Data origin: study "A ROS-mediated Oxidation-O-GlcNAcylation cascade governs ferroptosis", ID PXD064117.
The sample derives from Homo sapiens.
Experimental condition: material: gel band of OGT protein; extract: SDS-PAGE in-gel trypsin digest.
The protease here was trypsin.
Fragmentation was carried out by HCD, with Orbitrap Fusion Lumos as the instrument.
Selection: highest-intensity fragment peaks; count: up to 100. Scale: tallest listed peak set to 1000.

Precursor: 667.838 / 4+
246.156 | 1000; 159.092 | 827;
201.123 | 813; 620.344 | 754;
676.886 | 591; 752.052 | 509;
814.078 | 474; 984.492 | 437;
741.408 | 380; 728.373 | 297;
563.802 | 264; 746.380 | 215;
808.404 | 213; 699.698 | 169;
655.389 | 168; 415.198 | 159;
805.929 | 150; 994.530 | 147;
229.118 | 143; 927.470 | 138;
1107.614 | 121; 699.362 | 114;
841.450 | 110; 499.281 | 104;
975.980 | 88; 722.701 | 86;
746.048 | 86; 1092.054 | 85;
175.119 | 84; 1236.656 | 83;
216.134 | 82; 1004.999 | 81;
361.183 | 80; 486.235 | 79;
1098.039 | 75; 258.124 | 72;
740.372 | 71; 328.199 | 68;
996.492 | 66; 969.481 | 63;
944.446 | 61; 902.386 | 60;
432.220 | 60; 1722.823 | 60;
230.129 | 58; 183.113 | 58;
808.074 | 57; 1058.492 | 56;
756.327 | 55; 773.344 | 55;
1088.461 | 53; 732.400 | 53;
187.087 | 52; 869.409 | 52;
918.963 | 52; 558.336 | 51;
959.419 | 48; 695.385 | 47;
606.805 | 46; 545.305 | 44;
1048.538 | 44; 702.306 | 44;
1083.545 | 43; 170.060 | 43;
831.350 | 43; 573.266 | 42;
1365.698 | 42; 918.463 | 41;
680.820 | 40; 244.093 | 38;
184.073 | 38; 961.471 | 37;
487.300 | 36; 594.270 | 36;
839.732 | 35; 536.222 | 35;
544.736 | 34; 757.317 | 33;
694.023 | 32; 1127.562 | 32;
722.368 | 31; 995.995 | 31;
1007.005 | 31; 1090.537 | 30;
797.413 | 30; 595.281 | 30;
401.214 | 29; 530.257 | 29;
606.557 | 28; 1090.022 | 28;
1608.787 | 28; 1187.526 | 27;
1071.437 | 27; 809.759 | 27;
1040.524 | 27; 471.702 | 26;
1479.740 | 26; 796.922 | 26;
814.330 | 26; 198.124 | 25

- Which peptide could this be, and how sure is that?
  DLWASKNENEEILERPAQLAN(deam)AR
Conf.: 99%

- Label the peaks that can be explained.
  {"159.09": "immonium W", "175.12": "y1", "198.12": "internal SK-H2O", "201.12": "a2", "216.13": "internal SK", "229.12": "b2", "230.13": "internal WA-CO", "244.09": "internal NE", "246.16": "y2", "258.12": "internal WA", "361.18": "y3", "401.21": "internal ASKN", "415.20": "b3", "432.22": "y4", "486.24": "b4", "499.28": "y9²⁺", "545.31": "y5", "563.80": "y10²⁺", "573.27": "b5", "594.27": "b10²⁺", "620.34": "y11²⁺", "676.89": "y12²⁺", "699.36": "y18³⁺", "699.70": "y18³⁺ 13C", "728.37": "y19³⁺", "732.40": "y13-H2O²⁺", "741.41": "y13²⁺", "746.38": "b19³⁺", "752.05": "y20³⁺", "796.92": "y14-H2O²⁺", "797.41": "y14-NH3²⁺", "805.93": "y14²⁺", "808.40": "b21³⁺", "814.08": "y21³⁺", "841.45": "y8", "918.46": "y16-H2O²⁺", "918.96": "y16-NH3²⁺", "927.47": "y16²⁺", "944.45": "b8", "975.98": "y17-NH3²⁺", "984.49": "y17²⁺", "1048.54": "y18²⁺", "1058.49": "b9", "1083.55": "y19-NH3²⁺", "1092.05": "y19²⁺", "1187.53": "b10"}